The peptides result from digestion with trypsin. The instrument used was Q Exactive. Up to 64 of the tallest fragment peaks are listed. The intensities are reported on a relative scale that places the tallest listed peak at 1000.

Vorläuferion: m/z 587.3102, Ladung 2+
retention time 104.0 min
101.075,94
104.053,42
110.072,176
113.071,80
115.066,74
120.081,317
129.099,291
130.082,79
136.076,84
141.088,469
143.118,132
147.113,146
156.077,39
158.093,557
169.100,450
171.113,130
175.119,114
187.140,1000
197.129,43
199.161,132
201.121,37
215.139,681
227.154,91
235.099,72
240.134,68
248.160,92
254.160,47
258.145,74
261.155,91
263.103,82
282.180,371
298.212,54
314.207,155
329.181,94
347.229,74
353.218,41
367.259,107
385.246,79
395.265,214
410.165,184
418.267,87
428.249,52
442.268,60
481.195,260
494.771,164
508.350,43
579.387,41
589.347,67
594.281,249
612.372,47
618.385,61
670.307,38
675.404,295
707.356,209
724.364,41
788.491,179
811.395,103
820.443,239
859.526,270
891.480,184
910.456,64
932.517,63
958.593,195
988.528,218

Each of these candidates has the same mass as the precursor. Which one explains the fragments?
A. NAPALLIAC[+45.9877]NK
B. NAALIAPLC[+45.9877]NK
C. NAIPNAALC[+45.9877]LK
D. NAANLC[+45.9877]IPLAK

A. Per candidate, the matched b and y ions number 9 for A, 4 for B, 3 for C and 3 for D.

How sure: 99%
Annotation: 147.11 [y1]; 158.09 [a2]; 240.13 [int. APA]; 261.16 [y2]; 282.18 [int. PAL]; 298.21 [int. ALL]; 353.22 [int. APAL]; 395.27 [int. PALL]; 481.20 [y4]; 494.77 [y9 2+]; 508.35 [int. PALLI]; 579.39 [int. PALLIA]; 594.28 [y5]; 707.36 [y6]; 820.44 [y7]; 891.48 [y8]; 988.53 [y9]
Looks chimeric with: TLVALGSLAVTK (2+, m/z 586.87): 215.14 [b2]; 248.16 [y2]; 314.21 [b3]; 347.23 [y3]; 385.25 [b4]; 418.27 [y4]; 618.39 [y6]; 675.40 [y7]; 788.49 [y8]; 859.53 [y9]; 958.59 [y10]